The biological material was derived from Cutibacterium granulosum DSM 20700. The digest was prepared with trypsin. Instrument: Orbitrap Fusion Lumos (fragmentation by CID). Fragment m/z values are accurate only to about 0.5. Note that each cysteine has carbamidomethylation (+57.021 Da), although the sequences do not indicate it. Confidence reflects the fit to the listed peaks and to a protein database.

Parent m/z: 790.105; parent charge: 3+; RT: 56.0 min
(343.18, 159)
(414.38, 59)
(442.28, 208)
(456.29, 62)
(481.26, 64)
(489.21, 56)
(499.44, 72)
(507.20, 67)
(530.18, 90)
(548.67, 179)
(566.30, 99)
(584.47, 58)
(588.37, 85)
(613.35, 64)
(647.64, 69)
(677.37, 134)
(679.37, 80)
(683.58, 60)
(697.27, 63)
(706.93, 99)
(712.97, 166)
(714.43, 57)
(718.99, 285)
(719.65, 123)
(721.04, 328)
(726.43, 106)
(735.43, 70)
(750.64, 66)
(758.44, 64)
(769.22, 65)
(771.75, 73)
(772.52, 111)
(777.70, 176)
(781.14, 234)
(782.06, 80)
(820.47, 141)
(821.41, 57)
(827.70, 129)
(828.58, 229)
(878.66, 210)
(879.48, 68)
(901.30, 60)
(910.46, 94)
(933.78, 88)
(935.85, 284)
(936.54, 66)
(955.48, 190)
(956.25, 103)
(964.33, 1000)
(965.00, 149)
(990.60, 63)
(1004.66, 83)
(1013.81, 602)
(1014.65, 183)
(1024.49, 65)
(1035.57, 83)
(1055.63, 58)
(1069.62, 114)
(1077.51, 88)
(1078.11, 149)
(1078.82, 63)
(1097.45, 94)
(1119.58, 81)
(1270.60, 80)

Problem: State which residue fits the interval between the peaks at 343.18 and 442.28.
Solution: They sit 99.10 apart, and that matches valine (V) (residue mass 99.07).

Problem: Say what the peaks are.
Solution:
584.47 y11^2+
677.37 y13^2+ +AD
721.04 y14^2+ +S
777.70 y15^2+ +I
878.66 y17^2+ +TT
935.85 y18^2+ +N
964.33 y19^2+ +G
1013.81 y20^2+ +V
1077.51 y21^2+ +Q
718.99 y21^3+
343.18 b3 +TLQ
442.28 b4 +V
499.44 b5 +G
613.35 b6 +N
1097.45 b22^2+
1004.66 y20-H2O^2+
910.46 b9-H2O

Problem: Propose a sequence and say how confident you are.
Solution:
* TLQVGNTTISADQIVLAAGSRPR, probability 99%

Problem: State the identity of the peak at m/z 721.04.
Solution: mz=721.04; ion=y14^2+; description=the last 14 residues (SADQIVLAAGSRPR), charge 2+